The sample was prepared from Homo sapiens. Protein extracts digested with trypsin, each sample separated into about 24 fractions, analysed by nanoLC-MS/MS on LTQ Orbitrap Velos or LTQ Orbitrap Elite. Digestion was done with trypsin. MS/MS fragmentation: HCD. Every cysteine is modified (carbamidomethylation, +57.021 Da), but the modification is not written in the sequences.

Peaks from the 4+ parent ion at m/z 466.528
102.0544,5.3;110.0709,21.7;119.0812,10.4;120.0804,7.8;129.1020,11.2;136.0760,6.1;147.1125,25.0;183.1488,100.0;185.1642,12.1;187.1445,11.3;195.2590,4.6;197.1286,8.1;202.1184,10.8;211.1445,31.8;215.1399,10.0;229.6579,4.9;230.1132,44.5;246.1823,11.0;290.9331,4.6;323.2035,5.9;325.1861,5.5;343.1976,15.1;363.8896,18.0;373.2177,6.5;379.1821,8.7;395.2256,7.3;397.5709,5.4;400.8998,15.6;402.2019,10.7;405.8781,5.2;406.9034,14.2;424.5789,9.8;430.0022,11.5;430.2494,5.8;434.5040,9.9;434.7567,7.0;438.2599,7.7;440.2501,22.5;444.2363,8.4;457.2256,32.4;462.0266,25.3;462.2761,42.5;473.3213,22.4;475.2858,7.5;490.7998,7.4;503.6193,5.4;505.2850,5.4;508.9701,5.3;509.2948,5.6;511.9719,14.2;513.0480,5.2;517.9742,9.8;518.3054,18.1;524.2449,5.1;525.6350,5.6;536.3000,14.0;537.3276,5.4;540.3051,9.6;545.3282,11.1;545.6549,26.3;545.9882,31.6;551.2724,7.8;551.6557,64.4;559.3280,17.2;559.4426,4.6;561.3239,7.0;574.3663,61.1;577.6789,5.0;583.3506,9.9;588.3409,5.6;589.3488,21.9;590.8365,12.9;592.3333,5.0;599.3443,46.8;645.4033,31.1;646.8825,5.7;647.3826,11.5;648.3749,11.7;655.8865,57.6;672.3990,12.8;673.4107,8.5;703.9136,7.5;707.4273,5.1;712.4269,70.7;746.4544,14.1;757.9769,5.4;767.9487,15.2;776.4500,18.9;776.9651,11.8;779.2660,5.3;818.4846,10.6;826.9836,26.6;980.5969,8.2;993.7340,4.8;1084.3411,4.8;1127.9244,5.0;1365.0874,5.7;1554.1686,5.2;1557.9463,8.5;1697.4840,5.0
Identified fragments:
ion	m/z
y1 +K	147.1125
y4 +GIR	473.3213
y5 +T	574.3663
y6 +A	645.4033
y6++	323.2035
y7 +T	746.4544
y11++	599.3443
y12++ +L	655.8865
y13++ +L	712.4269
y13+++	475.2858
y14++ +Q	776.4500
y14+++	517.9742
y15++ +T	826.9836
y15+++	551.6557
y16+++ +I	589.3488
b2 +PI	211.1445
b4 +TQ	440.2501
b9	980.5969
b9++	490.7998
b10++ +H	559.3280
b10+++	373.2177
b11+++ +T	406.9034
y1-H2O	129.1020
y11-NH3++	590.8365
y12-H2O++	646.8825
y13-NH3++	703.9136
y14-NH3++	767.9487
b5-NH3	536.3000
a2	183.1488
parent-H2O++++	462.0266
parent-NH3++++	462.2761
internal IT-CO	187.1445
internal IT-H2O	197.1286
internal TQ-CO	202.1184
internal IT	215.1399
internal TQ	230.1132
internal ITQ-H2O	325.1861
internal ITQ	343.1976
H immonium	110.0709
y14+++ M+1	518.3054
Call: PITQLLGRTHTATGIRK (99%)
Modifications: none; Molecular formula: C81H143N27O23; Share of listed intensity explained: 65%; Backbone bonds with an ion: 12 of 16; Source protein: Integrin alpha-M (ITGAM, P11215); Order not fixed by the main ion series: G7-T9, G14-R16